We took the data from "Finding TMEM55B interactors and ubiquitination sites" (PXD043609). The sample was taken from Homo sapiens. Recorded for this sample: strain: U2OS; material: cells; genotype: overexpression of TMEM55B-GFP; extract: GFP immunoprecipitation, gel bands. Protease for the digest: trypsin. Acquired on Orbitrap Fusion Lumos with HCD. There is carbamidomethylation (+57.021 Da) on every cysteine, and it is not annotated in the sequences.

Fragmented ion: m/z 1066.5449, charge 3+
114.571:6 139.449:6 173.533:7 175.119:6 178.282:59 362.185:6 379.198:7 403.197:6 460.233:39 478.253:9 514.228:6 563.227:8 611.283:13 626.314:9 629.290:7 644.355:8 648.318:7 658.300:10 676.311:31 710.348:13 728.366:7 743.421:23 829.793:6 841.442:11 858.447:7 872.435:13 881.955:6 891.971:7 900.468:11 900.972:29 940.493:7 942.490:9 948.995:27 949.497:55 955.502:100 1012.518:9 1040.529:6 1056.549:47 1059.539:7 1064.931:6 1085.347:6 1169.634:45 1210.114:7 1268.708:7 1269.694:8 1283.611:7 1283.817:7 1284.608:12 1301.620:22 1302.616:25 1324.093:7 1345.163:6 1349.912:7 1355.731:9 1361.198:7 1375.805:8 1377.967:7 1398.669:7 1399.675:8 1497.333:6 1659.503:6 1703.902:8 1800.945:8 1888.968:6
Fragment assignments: 175.119 is y1, 379.198 is int. PPPS, 403.197 is b4, 460.233 is y4, 478.253 is y9^2, 563.227 is b5, 626.314 is int. PVSVDQ, 629.290 is int. PPPSYS, 644.355 is y6, 648.318 is a6, 658.300 is b6-H2O, 676.311 is b6, 743.421 is y7, 858.447 is y8, 872.435 is b8, 900.468 is y17^2, 948.995 is y18^2, 949.497 is y18^2 isotope, 955.502 is y9, 1040.529 is b10-H2O, 1056.549 is y10, 1169.634 is y11, 1268.708 is y12, 1283.611 is b12-H2O, 1301.620 is b12, 1302.616 is b12 isotope, 1355.731 is y13, 1398.669 is b13, 1399.675 is b13 isotope
Rank 1: TGPFCLPVSVDQPPPSYSVLTPDVALPGMR (0.90)
Mods: only the fixed ones; Molecular formula: C144H225N35O43S2; Calculated mass: 3196.5937 Da; Error: +6.0 ppm; Matched intensity: 63%; Bond coverage: 16 of 29; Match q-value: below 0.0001; Source protein: Dedicator of cytokinesis protein 6 (DOCK6, Q96HP0); Residues: 669-698; Organism: Homo sapiens; Measured neutral mass: 3196.613 Da